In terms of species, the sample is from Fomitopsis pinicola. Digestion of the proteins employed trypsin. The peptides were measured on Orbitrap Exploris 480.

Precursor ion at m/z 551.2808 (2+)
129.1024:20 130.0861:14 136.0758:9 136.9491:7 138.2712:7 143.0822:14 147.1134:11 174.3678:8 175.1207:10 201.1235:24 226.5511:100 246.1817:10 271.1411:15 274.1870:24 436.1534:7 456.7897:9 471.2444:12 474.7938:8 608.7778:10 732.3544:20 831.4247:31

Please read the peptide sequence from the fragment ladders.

Since the precursor at m/z 551.2808 has charge 2+, its neutral mass is 1100.547 Da.

y ladder, starting at 19.018 for water plus a proton, read from the C-terminus:
y1 175.1207: +156.1029 = R
y2 274.1870: +99.0663 = V
y ion 732.3544: +458.1674 = a gap that this step does not resolve
y ion 831.4247: +99.0703 = V
What is left from the last y ion to MH+: 270.13 = a gap that could be N + R

The b-ion series, read from the N-terminus, with a start of 1.007 (one proton):
b2 143.0822: +142.0749 = maybe A + A
b3 271.1411: +128.0589 = Q

Combined: <gap 142.0749>QV<gap 458.1674>VR. These steps give only the mass of each gap.

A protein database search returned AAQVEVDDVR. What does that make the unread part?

142.0749 Da is AA, whose residues add up to 142.074.
458.1674 Da is EVDD, whose residues add up to 458.165.
Its calculated mass is 1100.546 Da, and the precursor gives 1100.547.

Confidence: high, 99%
Annotation:
143.0822  b2
175.1207  y1
271.1411  b3
274.1870  y2
471.2444  y8-H2O^2+
732.3544  y6
831.4247  y7